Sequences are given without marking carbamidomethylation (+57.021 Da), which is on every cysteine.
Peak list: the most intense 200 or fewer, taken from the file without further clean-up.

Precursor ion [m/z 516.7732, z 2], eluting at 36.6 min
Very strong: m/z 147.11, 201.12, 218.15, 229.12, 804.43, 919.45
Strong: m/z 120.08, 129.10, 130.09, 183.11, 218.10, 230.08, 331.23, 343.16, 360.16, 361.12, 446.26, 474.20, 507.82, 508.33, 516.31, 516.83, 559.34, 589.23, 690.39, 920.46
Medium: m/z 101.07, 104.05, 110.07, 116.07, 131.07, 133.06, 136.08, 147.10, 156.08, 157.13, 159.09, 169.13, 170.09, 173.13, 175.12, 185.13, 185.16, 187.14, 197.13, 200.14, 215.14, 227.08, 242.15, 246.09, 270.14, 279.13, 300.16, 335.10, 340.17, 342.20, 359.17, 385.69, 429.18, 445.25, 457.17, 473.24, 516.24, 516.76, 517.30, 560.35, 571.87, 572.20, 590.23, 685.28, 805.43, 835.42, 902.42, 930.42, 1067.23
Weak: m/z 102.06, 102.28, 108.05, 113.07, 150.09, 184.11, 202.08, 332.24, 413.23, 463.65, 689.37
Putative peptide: IDNMLDIAK
Confidence: confident, 99%
Alternative assignments: -
Formula: C44H77N11O15S
Monoisotopic mass: 1031.5321 Da
Precursor error: -0.3 ppm
Matched intensity: 65%
Backbone bonds with an ion: 8 of 8
Residues whose order the peaks leave open: none
Peak identities: 147.11 is y(1), 218.15 is y(2), 331.23 is y(3), 446.26 is y(4), 559.34 is y(5), 690.39 is y(6), 804.43 is y(7), 919.45 is y(8), 229.12 is b(2), 343.16 is b(3), 474.20 is b(4), 129.10 is y(1)-H2O, 130.09 is y(1)-NH3, 200.14 is y(2)-H2O, 902.42 is y(8)-NH3, 457.17 is b(4)-NH3, 685.28 is b(6)-NH3, 201.12 is a(2), 157.13 is int IA-CO, 185.13 is int IA, 202.08 is int DN-CO, 218.10 is int NM-CO, 230.08 is int DN, 246.09 is int NM, 300.16 is int DIA, 342.20 is int LDI, 359.17 is int NML, 360.16 is int MLD, 361.12 is int DNM, 104.05 is immonium M, 560.35 is y(5) isotope, 805.43 is y(7) isotope, 920.46 is y(8) isotope

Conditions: Enzymatic digestion was performed using trypsin. Setup: Q Exactive HF, HCD.